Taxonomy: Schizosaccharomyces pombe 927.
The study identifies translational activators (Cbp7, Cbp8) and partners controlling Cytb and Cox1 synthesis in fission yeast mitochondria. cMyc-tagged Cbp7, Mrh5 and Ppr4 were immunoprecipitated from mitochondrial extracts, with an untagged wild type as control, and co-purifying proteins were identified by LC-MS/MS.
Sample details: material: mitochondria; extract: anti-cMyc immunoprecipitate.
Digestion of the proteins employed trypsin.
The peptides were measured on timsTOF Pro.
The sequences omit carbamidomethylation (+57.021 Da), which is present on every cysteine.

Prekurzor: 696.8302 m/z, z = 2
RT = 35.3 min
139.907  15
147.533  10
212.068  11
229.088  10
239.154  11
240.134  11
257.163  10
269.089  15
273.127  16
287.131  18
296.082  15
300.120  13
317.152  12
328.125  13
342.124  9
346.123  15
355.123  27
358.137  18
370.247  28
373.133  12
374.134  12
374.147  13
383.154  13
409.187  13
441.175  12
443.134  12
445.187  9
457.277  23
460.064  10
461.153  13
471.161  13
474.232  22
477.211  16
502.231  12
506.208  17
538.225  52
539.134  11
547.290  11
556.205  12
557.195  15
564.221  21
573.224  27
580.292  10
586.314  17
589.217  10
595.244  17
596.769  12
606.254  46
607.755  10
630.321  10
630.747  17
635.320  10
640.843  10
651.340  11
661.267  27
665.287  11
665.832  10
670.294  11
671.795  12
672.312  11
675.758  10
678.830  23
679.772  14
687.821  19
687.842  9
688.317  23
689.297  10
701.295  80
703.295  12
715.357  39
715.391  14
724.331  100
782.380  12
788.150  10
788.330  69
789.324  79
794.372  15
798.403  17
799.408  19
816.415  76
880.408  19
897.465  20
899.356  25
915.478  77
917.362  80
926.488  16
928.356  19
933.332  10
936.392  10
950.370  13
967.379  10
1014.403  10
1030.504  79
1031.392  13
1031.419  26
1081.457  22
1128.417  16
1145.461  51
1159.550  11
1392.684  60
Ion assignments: 936.392 (y8) | 257.163 (b2) | 370.247 (b3) | 457.277 (b4) | 586.314 (b5) | 715.357 (b6) | 816.415 (b7) | 915.478 (b8) | 1030.504 (b9) | 1159.550 (b10) | 346.123 (y3-NH3) | 461.153 (y4-NH3) | 661.267 (y6-NH3) | 789.324 (y7-H2O) | 239.154 (b2-H2O) | 240.134 (b2-NH3) | 798.403 (b7-H2O) | 897.465 (b8-H2O) | 687.821 (precursor-H2O(2+)) | 688.317 (precursor-NH3(2+)) | 355.123 (internal DEQ-H2O) | 373.133 (internal DEQ)
ID: KQLSEETVDEQS
Match probability: 99%
Calculated monoisotopic mass: 1391.6416 Da
Intensity explained: 30%
Source protein: Uncharacterized alpha-1,2-galactosyltransferase C8D2.17 (pi048, O13640)
Neutral mass: 1391.646 Da
Order taken from the database: K1-Q2, Q11-S12
Probably mixed in: TFNNESYEM(+15.99)SR (2+), giving 409.187 (y3) | 477.211 (b4) | 538.225 (y4) | 606.254 (b5) | 701.295 (y5) | 788.330 (y6) | 917.362 (y7) | 1145.461 (y9)